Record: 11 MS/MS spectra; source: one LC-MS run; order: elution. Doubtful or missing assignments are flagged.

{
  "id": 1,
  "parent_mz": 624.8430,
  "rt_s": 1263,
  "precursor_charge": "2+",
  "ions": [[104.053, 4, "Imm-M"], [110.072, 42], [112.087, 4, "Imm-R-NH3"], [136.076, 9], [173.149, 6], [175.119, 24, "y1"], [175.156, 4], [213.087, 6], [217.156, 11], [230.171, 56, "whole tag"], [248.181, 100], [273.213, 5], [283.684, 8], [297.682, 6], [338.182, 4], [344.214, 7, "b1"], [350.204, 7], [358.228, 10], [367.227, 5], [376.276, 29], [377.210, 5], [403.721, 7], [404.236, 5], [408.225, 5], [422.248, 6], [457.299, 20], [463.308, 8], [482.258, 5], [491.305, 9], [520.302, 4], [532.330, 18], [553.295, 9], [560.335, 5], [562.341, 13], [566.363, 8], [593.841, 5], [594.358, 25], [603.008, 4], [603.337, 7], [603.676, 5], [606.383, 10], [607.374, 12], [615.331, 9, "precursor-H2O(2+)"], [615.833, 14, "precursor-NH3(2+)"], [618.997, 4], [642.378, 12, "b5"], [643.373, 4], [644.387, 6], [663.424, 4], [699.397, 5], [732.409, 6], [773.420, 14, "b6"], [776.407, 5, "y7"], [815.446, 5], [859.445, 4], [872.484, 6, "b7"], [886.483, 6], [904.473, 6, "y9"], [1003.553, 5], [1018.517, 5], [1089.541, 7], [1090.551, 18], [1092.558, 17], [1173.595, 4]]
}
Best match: [TMT6plex]-NGAGLMVNSR isolated at M+1
Estimated probability: 80%
Alternatives: n/a

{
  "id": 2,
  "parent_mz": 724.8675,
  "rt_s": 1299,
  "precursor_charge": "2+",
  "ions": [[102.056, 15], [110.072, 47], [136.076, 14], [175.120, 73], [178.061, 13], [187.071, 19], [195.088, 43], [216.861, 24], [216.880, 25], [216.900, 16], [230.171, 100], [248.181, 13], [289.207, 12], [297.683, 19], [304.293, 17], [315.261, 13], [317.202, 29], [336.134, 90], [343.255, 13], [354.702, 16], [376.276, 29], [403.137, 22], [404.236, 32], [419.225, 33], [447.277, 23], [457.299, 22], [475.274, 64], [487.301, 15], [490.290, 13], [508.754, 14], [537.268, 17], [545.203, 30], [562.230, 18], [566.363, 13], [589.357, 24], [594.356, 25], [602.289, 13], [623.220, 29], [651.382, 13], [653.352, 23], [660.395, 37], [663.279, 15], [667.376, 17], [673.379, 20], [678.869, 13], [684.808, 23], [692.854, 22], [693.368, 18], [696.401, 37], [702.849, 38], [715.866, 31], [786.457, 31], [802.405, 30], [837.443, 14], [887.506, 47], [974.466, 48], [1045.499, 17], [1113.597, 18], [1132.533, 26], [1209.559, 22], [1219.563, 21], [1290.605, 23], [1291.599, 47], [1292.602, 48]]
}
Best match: not identified

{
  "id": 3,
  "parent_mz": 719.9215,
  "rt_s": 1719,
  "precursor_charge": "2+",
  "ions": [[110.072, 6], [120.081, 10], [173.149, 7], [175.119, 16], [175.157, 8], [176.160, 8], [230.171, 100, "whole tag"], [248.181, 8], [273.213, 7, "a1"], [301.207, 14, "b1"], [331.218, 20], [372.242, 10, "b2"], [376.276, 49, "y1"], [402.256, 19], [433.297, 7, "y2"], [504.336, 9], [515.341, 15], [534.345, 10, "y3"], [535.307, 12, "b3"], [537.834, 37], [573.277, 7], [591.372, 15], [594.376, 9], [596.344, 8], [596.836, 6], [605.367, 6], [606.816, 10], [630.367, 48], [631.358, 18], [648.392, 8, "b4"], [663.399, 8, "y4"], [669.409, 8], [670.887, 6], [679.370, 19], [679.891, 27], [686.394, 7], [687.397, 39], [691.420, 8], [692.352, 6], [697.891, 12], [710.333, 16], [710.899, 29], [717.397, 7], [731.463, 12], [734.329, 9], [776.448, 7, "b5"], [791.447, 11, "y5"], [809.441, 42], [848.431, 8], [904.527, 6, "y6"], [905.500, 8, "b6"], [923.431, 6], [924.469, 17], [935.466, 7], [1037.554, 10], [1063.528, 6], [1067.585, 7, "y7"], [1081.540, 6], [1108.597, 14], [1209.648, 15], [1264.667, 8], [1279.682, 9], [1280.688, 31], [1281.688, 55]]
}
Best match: [TMT6plex]-AAYLQETGK[TMT6plex]
Estimated probability: 99%
Alternatives: n/a

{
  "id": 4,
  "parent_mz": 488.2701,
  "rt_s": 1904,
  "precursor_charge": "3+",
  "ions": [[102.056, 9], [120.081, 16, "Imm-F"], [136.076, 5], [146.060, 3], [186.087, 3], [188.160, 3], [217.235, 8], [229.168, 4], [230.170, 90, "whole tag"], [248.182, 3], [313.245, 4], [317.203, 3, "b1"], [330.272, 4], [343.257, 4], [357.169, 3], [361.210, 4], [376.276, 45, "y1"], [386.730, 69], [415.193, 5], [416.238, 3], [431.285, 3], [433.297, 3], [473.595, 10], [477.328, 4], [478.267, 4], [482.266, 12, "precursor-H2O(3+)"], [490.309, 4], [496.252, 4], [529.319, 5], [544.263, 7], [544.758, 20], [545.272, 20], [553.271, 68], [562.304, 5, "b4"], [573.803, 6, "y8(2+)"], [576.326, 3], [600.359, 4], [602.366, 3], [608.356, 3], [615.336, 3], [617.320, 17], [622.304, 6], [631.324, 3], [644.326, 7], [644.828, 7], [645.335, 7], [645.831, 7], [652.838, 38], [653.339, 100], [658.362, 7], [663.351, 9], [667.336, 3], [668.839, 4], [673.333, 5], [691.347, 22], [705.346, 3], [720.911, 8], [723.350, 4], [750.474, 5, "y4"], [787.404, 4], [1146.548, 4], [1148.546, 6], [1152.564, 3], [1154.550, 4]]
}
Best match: [TMT6plex]-SGTSEFLNK[TMT6plex], carrying a sodium ion in place of a proton (+21.982 Da) at an undetermined site
Estimated probability: 40%
Alternatives: n/a

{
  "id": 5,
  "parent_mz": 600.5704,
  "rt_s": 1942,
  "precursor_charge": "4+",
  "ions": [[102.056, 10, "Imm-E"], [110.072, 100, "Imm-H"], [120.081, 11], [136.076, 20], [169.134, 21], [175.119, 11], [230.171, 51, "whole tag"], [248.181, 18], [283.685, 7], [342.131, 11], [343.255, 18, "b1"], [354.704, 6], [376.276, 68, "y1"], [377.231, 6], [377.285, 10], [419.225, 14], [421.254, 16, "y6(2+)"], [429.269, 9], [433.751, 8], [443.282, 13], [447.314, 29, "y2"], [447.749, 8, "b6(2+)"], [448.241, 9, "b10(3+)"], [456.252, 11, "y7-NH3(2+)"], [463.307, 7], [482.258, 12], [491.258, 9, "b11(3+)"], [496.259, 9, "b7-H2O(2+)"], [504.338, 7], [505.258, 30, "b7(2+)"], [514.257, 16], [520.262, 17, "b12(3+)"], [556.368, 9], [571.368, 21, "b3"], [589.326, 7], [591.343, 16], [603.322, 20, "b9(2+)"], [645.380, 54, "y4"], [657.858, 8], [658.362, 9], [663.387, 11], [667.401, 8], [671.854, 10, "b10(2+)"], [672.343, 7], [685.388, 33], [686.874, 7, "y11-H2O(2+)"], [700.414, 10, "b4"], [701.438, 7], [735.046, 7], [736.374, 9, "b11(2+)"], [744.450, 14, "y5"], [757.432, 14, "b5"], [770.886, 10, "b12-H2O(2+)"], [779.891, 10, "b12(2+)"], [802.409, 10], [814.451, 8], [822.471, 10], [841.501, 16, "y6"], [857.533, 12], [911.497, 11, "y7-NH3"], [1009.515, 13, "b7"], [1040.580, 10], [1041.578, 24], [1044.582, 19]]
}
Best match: [TMT6plex]-LLDEGHDPVHESPVDT[Dehydrated]AK[TMT6plex]
Estimated probability: 55%
Alternatives: [TMT6plex]-LLDEGHDPVHESPVD[Dehydrated]TAK[TMT6plex] [35%]

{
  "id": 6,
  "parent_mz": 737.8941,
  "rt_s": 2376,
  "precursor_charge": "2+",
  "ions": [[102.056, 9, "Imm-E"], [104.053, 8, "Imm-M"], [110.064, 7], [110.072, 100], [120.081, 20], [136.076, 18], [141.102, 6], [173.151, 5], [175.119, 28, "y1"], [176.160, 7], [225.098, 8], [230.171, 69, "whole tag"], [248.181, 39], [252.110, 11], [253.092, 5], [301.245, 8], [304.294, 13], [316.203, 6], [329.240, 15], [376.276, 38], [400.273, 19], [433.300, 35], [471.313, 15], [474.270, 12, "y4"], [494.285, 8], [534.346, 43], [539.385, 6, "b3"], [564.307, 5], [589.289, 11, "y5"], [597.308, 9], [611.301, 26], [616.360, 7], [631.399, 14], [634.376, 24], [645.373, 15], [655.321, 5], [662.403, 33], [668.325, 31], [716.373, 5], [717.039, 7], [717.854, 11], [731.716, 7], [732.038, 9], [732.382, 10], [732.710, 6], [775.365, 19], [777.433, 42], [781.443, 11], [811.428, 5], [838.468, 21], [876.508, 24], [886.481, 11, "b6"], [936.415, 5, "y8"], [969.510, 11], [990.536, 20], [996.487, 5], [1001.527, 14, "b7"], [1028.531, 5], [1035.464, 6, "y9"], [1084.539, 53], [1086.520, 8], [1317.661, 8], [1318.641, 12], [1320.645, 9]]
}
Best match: [TMT6plex]-PLVTMDDAVER
Estimated probability: 60%
Alternatives: n/a

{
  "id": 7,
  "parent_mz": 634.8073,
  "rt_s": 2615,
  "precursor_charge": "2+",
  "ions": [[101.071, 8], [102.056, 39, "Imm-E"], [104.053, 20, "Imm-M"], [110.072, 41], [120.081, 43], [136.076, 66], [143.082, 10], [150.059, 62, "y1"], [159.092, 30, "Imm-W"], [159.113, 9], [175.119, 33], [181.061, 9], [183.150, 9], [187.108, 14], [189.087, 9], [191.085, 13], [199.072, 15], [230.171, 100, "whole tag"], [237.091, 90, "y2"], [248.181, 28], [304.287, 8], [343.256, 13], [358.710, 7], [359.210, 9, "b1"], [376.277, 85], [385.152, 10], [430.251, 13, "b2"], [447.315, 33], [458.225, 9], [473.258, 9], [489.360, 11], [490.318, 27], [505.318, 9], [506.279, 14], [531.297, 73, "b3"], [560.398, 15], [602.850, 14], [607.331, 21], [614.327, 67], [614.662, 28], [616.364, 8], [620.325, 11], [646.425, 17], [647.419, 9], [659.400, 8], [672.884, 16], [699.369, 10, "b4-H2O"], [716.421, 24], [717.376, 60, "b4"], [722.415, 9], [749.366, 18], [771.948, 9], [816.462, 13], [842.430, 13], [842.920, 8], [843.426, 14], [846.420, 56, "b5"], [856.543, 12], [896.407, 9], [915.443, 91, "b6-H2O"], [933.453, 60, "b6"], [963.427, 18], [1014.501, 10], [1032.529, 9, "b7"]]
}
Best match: [TMT6plex]-EATWESVSM
Estimated probability: 99%
Alternatives: n/a

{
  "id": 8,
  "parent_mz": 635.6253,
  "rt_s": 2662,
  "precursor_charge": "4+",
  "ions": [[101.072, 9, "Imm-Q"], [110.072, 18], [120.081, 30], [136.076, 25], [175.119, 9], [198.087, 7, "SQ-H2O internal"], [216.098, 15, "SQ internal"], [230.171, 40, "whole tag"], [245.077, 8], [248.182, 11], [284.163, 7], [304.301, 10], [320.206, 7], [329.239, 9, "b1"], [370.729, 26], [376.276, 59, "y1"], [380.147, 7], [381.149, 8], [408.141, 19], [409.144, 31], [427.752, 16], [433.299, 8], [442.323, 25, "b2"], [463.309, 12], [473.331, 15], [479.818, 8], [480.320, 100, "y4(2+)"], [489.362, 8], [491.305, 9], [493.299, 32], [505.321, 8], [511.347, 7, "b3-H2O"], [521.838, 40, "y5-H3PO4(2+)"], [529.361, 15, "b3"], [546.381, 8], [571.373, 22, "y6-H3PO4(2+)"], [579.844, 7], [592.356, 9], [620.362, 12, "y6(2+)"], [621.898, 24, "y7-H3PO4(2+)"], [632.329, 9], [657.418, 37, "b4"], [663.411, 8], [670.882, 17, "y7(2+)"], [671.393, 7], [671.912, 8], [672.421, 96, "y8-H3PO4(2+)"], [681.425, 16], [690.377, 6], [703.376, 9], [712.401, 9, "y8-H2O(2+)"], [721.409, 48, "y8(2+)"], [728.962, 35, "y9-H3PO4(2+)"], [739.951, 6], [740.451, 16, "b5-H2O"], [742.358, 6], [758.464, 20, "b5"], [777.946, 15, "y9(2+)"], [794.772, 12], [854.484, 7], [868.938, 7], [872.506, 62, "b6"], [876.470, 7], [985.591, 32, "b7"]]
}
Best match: [TMT6plex]-VISQTNLITTVT[Phospho]PEK[TMT6plex]K[TMT6plex]
Estimated probability: 98%
Alternatives: n/a

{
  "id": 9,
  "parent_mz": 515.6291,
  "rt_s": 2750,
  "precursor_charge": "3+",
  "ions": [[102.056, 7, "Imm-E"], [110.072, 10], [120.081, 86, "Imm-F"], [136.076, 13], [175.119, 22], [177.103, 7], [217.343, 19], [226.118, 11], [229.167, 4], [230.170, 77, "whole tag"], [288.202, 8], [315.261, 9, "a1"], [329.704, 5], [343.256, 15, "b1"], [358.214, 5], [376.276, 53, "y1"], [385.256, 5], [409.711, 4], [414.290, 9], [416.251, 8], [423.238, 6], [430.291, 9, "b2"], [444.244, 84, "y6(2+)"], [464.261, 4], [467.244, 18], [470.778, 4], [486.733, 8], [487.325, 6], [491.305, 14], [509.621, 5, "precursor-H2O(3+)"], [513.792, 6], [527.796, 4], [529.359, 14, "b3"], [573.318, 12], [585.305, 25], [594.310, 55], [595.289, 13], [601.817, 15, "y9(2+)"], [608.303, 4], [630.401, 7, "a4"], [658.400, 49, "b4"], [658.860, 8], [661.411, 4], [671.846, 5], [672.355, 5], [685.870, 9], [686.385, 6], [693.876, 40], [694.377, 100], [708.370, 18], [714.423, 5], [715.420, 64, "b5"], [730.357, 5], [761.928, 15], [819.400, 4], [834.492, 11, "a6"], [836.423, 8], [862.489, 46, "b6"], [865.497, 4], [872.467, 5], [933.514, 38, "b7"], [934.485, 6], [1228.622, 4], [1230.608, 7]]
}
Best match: [TMT6plex]-LSVEGFAVDK[TMT6plex] plus a sodium ion in place of a proton (+21.982 Da), site not determined
Estimated probability: 90%
Alternatives: n/a

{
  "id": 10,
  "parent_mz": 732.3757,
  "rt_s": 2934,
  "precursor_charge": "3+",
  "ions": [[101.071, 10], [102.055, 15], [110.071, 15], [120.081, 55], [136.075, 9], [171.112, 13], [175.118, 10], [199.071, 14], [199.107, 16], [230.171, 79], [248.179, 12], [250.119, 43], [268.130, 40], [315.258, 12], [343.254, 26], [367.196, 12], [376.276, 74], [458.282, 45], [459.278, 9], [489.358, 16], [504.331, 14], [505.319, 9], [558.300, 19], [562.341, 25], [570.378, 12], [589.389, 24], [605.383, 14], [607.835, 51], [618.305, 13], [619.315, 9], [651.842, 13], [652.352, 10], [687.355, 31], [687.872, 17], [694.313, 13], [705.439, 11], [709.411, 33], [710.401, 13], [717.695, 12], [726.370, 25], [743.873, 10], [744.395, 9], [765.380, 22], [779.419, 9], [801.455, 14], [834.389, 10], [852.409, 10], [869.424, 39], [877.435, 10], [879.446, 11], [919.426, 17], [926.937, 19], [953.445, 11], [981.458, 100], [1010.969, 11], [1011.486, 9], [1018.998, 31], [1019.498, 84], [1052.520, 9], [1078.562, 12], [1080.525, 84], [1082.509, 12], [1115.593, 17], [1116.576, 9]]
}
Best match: none found

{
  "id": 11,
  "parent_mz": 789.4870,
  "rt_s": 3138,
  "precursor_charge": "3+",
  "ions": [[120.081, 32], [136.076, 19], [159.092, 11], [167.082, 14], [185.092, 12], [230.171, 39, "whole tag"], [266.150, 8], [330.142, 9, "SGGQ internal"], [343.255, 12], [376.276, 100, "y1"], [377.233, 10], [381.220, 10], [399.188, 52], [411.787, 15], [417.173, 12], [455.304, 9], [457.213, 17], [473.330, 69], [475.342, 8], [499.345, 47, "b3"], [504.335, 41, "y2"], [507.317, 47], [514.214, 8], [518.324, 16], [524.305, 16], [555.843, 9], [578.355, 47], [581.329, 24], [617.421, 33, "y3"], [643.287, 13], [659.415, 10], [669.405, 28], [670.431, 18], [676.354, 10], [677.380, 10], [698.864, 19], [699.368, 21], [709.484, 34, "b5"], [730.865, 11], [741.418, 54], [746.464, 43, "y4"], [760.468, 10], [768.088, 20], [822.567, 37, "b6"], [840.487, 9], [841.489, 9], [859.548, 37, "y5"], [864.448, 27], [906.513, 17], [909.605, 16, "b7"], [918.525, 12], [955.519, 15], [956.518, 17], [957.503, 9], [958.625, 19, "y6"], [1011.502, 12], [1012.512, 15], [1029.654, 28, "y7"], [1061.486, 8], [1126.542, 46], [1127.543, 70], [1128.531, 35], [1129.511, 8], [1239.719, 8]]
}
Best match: [TMT6plex]-VAVPLLSSGGQVAVLELQK[TMT6plex]
Estimated probability: 99%
Alternatives: n/a

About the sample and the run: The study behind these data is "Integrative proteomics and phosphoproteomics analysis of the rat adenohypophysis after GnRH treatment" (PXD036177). The sample is from Rattus norvegicus. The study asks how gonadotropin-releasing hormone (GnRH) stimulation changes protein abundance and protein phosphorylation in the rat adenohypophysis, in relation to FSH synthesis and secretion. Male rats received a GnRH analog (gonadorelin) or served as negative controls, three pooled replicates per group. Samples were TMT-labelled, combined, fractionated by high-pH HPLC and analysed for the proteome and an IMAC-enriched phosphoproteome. Conditions of this sample: material: adenohypophysis; multiplexed conditions: negative control and GnRH (gonadorelin) treated. The proteins had been digested by trypsin. Spectra were recorded on Q Exactive HF using HCD fragmentation.